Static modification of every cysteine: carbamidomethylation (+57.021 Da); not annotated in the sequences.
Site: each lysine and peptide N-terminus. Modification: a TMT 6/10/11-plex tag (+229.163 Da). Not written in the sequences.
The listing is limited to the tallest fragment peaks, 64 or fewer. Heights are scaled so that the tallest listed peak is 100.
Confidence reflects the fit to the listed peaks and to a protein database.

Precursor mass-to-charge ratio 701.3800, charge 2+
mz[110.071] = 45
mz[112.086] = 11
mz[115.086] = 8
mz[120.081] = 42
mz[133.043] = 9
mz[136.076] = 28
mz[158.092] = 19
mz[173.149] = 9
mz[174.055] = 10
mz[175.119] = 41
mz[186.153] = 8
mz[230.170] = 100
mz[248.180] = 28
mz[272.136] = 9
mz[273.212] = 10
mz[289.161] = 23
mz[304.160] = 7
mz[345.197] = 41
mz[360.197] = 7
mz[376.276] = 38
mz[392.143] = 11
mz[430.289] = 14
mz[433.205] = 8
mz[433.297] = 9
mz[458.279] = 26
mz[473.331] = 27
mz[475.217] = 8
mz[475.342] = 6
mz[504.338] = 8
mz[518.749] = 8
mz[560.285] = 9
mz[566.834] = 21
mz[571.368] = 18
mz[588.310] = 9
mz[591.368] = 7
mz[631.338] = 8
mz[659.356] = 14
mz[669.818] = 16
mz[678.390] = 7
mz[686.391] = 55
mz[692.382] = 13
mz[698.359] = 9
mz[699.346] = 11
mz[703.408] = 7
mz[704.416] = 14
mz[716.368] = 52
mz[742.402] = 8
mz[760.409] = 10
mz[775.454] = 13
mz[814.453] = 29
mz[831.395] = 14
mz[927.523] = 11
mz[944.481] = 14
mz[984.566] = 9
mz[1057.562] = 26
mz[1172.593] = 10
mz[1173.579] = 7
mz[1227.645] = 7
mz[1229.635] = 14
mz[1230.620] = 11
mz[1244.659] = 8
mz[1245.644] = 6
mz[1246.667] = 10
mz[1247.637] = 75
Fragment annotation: 230.170: whole tag, 686.391: b4, 716.368: y7, 175.119: y1, 345.197: b1, 814.453: b5, 1057.562: y10, 458.279: b2, 289.161: y3, 158.092: y1-NH3, 571.368: b3, 430.289: a2, 944.481: y9, 831.395: y8, 692.382: precursor-H2O++, 699.346: y7-NH3, 112.086: R-NH3 immonium, 984.566: b7, 272.136: y3-NH3, 588.310: y6, 698.359: y7-H2O, 1227.645: b10
Proposed peptide: DLIDQLGEGGR
Posterior probability: 0.99
Alternatives: n/a
PTMs: only the fixed ones | Calculated monoisotopic mass: 1400.7462 Da | Precursor mass error: -0.6 ppm | Share of listed intensity explained: 47% | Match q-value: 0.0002 | Protein: Putative uncharacterized protein MYH16 (MYH16, Q9H6N6) | Protein's organism: Homo sapiens | Residues whose order the peaks leave open: L6-G7

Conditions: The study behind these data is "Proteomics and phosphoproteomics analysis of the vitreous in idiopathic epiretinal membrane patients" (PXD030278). Taxon: Homo sapiens. Sample conditions: material: vitreous humor. Digestion protease: trypsin. Note that the data were acquired on Orbitrap Exploris 480 with HCD fragmentation.